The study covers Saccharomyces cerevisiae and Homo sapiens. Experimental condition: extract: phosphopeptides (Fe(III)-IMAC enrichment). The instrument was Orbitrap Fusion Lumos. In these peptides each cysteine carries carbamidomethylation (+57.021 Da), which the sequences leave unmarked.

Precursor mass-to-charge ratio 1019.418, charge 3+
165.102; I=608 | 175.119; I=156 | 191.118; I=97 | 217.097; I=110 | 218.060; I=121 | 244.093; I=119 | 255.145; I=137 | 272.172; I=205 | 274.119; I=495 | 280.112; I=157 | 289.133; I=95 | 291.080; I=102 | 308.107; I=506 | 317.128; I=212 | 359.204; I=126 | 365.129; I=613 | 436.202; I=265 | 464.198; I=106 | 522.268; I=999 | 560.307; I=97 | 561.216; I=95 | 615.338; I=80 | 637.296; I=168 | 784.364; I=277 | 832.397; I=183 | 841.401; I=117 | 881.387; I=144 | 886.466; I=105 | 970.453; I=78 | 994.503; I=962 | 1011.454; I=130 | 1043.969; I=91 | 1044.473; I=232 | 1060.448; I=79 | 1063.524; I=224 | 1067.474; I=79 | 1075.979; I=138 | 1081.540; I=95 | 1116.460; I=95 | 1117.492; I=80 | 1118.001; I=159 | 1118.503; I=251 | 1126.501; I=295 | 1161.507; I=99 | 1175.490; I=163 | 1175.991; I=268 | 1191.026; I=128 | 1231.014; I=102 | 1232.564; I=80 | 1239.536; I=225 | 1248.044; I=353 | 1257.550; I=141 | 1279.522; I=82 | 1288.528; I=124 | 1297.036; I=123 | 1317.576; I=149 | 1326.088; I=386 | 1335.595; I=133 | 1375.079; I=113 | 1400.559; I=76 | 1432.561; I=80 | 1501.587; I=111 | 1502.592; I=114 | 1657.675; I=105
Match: FCGVNETENEDNTNRDS(+79.97)PIFDYSPR
Confidence: 0.95
PTMs: phosphorylation on S17
Formula: C124H183N36O51PS
Calculated mass: 3055.2291 Da
Matched intensity: 67%
Cleavages seen: 14 of 24
Neutral mass: 3055.232 Da
Ions assigned:
175.119	y1
272.172	y2
359.204	y3
522.268	y4
637.296	y5
784.364	y6
994.503	y8
1161.507	y9
881.387	y14^2
1060.448	y17^2
1175.490	y19^2
1297.036	y21^2
1375.079	y23^2
308.107	b2
365.129	b3
464.198	b4
255.145	y2-NH3
1063.524	y9-H3PO4
832.397	y14-H3PO4^2
1011.454	y17-H3PO4^2
1075.979	y18-H3PO4^2
1116.460	y18-NH3^2
1126.501	y19-H3PO4^2
1191.026	y20-H3PO4^2
1231.014	y20-H2O^2
1248.044	y21-H3PO4^2
1288.528	y21-NH3^2
1326.088	y23-H3PO4^2
561.216	b5-NH3
1432.561	b24-H2O^2
280.112	a2
436.202	a4
218.060	internal CG
244.093	internal NE
317.128	internal CGV
1175.991	y19^2+i